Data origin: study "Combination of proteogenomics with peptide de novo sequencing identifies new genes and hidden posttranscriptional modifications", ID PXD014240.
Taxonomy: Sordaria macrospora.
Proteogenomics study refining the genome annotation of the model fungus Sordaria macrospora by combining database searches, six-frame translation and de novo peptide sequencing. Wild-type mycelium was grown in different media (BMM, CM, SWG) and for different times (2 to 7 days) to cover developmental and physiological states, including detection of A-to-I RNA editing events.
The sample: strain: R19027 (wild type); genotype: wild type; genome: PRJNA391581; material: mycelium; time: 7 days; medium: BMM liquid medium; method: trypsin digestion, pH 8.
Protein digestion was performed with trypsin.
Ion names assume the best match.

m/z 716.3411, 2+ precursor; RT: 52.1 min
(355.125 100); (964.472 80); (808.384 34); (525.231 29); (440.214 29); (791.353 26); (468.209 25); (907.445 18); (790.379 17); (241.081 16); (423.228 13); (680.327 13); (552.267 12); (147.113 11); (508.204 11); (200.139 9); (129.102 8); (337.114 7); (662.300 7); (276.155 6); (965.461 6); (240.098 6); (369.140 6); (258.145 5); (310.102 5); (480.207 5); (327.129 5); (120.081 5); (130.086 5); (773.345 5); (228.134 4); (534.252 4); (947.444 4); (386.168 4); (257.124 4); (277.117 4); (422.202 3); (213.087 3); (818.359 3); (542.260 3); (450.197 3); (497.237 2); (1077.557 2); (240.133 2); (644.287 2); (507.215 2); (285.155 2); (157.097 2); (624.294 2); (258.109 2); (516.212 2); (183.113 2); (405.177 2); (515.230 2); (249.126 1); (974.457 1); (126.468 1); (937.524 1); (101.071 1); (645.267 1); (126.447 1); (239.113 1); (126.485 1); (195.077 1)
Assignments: 147.113 y1 +K, 276.155 y2 +E, 423.228 y3 +F, 552.267 y4 +E, 680.327 y5 +Q, 808.384 y6 +Q, 907.445 y7 +V, 964.472 y8 +G, 1077.557 y9 +L, 241.081 b2 +(pyro)-QE, 355.125 b3 +N, 468.209 b4 +L, 525.231 b5 +G, 624.294 b6 +V, 129.102 y1-H2O, 130.086 y1-NH3, 258.145 y2-H2O, 534.252 y4-H2O, 790.379 y6-H2O, 791.353 y6-NH3, 947.444 y8-NH3, 337.114 b3-H2O, 450.197 b4-H2O, 507.215 b5-H2O, 508.204 b5-NH3, 213.087 a2, 327.129 a3, 440.214 a4, 497.237 a5, 157.097 int(GV), 200.139 int(NL-CO), 228.134 int(NL), 240.098 int(QE-H2O), 257.124 int(QQ), 258.109 int(QE), 277.117 int(EF), 285.155 int(NLG), 386.168 int(QQE), 405.177 int(QEF), 101.071 imm Q, 120.081 imm F
Best match: (pyro)-QENLGVQQEFEK (confidence 99%)
PTMs: cyclisation to pyroglutamate on the N-terminus; Formula: C62H94N16O23; Theoretical neutral mass: 1430.6678 Da; Matched intensity: 89%; Bond coverage: 10 of 11; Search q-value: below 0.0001; Source protein: Prefoldin subunit 6 (SMACR_07469, A0A8S8ZHB4); Residues: 38-49; Protein's organism: Sordaria macrospora; Precursor neutral mass: 1430.668 Da; Residues the ladder does not order: Q1-E2